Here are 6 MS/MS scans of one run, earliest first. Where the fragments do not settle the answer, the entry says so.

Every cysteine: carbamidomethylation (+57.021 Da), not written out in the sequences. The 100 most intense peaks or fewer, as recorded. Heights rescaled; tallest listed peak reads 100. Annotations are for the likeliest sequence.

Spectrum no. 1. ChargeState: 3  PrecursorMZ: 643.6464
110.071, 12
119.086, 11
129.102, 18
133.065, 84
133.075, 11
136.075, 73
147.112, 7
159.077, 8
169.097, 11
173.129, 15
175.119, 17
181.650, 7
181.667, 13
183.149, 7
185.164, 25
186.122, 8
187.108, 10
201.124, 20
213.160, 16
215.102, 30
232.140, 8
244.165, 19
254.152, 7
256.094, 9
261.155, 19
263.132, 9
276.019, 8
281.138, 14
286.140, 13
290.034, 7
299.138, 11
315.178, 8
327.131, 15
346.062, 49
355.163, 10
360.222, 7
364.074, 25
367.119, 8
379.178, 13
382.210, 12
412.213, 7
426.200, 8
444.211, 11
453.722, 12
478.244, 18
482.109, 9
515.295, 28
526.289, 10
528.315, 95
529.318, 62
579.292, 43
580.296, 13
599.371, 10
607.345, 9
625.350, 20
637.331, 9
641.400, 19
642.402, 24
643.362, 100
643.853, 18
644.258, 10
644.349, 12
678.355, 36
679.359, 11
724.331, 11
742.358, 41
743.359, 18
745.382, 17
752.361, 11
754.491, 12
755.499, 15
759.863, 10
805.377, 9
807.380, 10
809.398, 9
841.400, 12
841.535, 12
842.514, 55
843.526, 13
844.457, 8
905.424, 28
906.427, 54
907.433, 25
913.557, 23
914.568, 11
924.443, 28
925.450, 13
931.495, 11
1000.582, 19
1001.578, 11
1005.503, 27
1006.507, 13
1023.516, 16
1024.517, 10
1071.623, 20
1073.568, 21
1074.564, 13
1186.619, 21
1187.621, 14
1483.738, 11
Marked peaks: 175.119 y1 | 232.140 y2 | 379.178 y3 | 478.244 y4 | 579.292 y5 | 742.358 y6 | 905.424 y7 | 201.124 b2 | 637.331 b6 | 752.361 b7 | 924.443 b9 | 1023.516 b10 | 315.178 y3-CH4SO | 515.295 y5-CH4SO | 678.355 y6-CH4SO | 444.211 y7-H2O^2 | 254.152 b3-H2O | 805.377 b8-H2O | 906.427 b9-H2O | 453.722 b9-H2O^2 | 1005.503 b10-H2O | 173.129 a2 | 244.165 a3 | 426.200 internal-VYY | 110.071 imm(H) | 136.075 imm(Y) | 580.296 y5 M+1 | 679.359 y6-CH4SO M+1 | 743.359 y6 M+1 | 907.433 b9-H2O M+1 | 925.450 b9 M+1 | 1006.507 b10-H2O M+1 | 1024.517 b10 M+1
ID: VTADLHDATVYYTVM[+15.9949]GR at M+1
Posterior probability: 99%
Other contenders: none found
Elemental formula: C84H130N22O28S
Source protein: Ribosome-binding factor A (rbfA, P9WHJ7)
Residues: 41-57
Protein's organism: Mycobacterium tuberculosis
Order not fixed by the main ion series: V1-T2, A3-H6, A8-T9

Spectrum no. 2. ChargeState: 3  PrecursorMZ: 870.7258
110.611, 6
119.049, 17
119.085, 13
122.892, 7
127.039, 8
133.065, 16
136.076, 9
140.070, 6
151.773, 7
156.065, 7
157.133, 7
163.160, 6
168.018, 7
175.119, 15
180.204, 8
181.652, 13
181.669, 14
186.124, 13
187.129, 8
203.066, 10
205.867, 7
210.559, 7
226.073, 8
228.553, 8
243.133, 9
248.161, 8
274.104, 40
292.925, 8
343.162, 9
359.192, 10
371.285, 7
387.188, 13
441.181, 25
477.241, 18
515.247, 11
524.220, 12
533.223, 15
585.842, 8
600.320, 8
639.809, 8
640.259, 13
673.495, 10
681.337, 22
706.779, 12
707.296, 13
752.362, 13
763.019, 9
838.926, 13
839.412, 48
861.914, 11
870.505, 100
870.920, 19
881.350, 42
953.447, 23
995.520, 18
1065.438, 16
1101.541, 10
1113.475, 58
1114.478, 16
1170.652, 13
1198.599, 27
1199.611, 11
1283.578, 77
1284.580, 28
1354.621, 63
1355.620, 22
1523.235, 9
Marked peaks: 248.161 y2 | 839.412 y7 | 1101.541 y9 | 1198.599 y10 | 881.350 b8 | 441.181 b8^2 | 1065.438 b10 | 533.223 b10^2 | 524.220 b10-H2O^2 | 640.259 b12-H2O^2 | 136.076 imm(Y) | 1199.611 y10 M+1
ID: RGHNEGDDPSMTNPYVYDVVDTK at M+1
Posterior probability: 85%
Other contenders: none found
Elemental formula: C110H165N31O41S
Source protein: Multifunctional 2-oxoglutarate metabolism enzyme (kgd, P9WIS5)
Residues: 749-771
Protein's organism: Mycobacterium tuberculosis
Order not fixed by the main ion series: R1-D8, P9-S10, M11-N13, Y15-V16, Y17-D21, T22-K23

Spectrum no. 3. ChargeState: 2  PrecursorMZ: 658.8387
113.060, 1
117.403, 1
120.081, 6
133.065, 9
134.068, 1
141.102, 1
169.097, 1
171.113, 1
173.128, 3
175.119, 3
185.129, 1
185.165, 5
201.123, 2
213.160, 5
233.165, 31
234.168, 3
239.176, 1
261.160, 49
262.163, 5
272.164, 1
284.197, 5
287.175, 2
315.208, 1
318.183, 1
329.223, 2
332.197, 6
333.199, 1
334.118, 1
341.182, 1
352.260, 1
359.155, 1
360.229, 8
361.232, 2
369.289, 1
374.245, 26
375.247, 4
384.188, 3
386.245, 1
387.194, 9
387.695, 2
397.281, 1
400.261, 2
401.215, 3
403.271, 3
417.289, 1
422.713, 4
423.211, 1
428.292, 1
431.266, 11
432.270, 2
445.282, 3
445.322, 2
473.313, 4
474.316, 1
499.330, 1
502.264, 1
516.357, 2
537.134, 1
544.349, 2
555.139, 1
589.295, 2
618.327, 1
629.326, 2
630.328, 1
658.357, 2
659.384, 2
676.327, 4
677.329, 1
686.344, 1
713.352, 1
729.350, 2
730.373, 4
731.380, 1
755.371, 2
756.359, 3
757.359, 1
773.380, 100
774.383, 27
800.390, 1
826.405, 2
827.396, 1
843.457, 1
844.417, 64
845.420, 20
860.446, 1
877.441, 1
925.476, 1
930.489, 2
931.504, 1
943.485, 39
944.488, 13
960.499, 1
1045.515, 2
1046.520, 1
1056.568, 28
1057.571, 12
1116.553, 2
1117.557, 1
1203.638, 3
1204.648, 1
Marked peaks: 175.119 y1 | 629.326 y5 | 730.373 y6 | 843.457 y7 | 930.489 y8 | 1045.515 y9 | 1116.553 y10 | 201.123 b2 | 272.164 b3 | 713.352 y6-NH3 | 173.128 a2 | 630.328 y5 M+1 | 731.380 y6 M+1 | 1046.520 y9 M+1 | 1117.557 y10 M+1
ID: SLADSITPDELR
Posterior probability: 90%
Other contenders: none found
Elemental formula: C55H93N15O22
Source protein: Quinolinate synthase (nadA, P9WJK1)
Residues: 115-126
Protein's organism: Mycobacterium tuberculosis
Specificity: one end was not made by the enzyme
Order not fixed by the main ion series: S1-L2, P8-L11

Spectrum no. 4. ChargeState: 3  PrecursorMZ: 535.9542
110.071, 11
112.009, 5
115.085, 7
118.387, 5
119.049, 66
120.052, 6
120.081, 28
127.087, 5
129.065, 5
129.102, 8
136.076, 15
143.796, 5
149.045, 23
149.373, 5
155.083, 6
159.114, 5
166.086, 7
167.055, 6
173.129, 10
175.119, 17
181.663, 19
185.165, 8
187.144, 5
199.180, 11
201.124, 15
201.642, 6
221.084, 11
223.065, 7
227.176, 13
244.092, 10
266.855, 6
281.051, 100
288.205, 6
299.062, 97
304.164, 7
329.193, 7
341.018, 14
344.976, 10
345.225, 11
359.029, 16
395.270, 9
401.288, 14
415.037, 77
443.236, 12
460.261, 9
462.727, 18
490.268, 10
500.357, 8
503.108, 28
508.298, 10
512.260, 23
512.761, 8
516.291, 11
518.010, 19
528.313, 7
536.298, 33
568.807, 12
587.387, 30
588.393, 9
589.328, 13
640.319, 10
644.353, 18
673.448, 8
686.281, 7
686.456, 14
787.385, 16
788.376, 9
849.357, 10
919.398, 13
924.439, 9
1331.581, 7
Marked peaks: 175.119 y1 | 345.225 y3 | 787.385 y6 | 924.439 y7 | 462.727 y7^2 | 512.260 y8^2 | 568.807 y9^2 | 244.092 b2 | 110.071 imm(H) | 512.761 y8^2 M+1
ID: ENLLIVHW[+3.9949]HDLGR
Posterior probability: 40%
Other contenders: none found

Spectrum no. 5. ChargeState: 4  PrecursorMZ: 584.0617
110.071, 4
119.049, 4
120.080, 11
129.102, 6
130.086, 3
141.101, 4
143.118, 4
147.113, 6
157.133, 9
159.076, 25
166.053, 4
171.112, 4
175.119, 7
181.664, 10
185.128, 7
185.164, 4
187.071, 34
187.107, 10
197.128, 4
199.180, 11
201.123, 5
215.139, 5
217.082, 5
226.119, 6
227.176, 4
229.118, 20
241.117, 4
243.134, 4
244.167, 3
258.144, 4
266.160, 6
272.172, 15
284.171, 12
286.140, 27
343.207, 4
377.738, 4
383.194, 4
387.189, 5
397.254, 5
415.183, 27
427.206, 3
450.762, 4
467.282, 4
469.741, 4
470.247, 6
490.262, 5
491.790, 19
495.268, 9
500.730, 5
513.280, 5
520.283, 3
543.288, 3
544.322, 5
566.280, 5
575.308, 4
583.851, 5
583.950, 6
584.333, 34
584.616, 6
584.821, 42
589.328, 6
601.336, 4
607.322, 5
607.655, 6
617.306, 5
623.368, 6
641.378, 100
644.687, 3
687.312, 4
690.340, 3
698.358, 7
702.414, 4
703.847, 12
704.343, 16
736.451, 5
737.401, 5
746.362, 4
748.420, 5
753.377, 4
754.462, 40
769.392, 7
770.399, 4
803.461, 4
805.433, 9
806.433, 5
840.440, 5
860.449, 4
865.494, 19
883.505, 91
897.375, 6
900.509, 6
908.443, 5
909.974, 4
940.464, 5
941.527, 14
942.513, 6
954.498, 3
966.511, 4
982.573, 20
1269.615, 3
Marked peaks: 175.119 y1 | 470.247 y4 | 698.358 y6 | 769.392 y7 | 840.440 y8 | 1269.615 y13 | 703.847 y14^2 | 753.377 y15^2 | 909.974 y18^2 | 966.511 y19^2 | 644.687 y19^3 | 185.128 b2 | 383.194 b4-H2O | 157.133 a2 | 244.167 a3 | 110.071 imm(H) | 704.343 y14^2 M+1 | 770.399 y7 M+1
ID: LASELTVLVHGEAATAAVEHASR at M+1
Posterior probability: 90%
Other contenders: none found
Elemental formula: C100H166N30O34
Source protein: Tyrosine--tRNA ligase (tyrS, P9WFT1)
Residues: 300-322
Protein's organism: Mycobacterium tuberculosis
Order not fixed by the main ion series: L1-A2, S3-E4, T6-L8, G11-T15, V18-E19, H20-S22

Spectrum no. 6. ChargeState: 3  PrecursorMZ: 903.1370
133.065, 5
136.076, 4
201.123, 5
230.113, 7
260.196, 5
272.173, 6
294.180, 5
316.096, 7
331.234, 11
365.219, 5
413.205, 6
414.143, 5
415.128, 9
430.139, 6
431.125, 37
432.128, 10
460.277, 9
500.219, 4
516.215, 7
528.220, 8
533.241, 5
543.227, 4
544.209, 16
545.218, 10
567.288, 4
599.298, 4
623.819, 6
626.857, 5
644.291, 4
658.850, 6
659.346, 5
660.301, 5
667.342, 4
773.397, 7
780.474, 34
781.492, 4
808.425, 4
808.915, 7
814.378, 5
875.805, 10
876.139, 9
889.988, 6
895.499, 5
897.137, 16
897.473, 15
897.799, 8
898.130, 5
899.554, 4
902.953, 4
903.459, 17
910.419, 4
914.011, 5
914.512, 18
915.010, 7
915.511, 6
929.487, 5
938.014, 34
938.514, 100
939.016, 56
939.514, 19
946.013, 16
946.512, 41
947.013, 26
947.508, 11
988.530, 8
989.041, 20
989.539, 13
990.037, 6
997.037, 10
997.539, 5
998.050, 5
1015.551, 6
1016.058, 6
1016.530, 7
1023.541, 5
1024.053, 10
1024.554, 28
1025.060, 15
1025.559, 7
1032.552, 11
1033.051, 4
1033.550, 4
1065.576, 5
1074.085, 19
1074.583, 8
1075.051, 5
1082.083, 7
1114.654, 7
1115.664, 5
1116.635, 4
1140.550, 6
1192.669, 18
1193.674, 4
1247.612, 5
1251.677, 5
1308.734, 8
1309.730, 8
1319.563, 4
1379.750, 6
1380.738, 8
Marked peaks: 260.196 y2 | 331.234 y3 | 460.277 y4 | 899.554 y9 | 1114.654 y11 | 1308.734 y13 | 1379.750 y14 | 938.014 y19^2 | 988.530 y20^2 | 1024.053 y21^2 | 660.301 b6 | 929.487 y19-NH3^2 | 1015.551 y21-NH3^2 | 316.096 b3-NH3 | 430.139 b4-H2O | 431.125 b4-NH3 | 543.227 b5-H2O | 544.209 b5-NH3 | 667.342 b7-CH4SO | 814.378 b8-H2O | 897.137 p-NH3^3 | 294.180 internal-PPV | 365.219 internal-PPVA | 432.128 b4-NH3 M+1 | 897.473 p-NH3^3 M+1 | 897.799 p-NH3^3 M+2 | 898.130 p-NH3^3 M+3 | 938.514 y19^2 M+1 | 939.016 y19^2 M+2 | 939.514 y19^2 M+3 | 1016.058 y21-NH3^2 M+1 | 1024.554 y21^2 M+1 | 1025.060 y21^2 M+2 | 1025.559 y21^2 M+3 | 1115.664 y11 M+1 | 1309.730 y13 M+1
ID: QGM[+15.9949]DLVATPPVAMAGHSQGVLAVEALK at M+1
Posterior probability: 99%
Other contenders: none found
Elemental formula: C117H196N32O37S2
Source protein: Probable fatty acid synthase Fas (Fatty acid synthetase) (fas, P95029)
Residues: 133-159
Protein's organism: Mycobacterium tuberculosis
Order not fixed by the main ion series: Q1-V6, P9-M13, G15-H16, S17-Q18, G19-V23, L26-K27

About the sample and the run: Organism of origin: Mycobacterium tuberculosis H37Rv. Proteolysis: trypsin. Source instrument: Orbitrap Eclipse.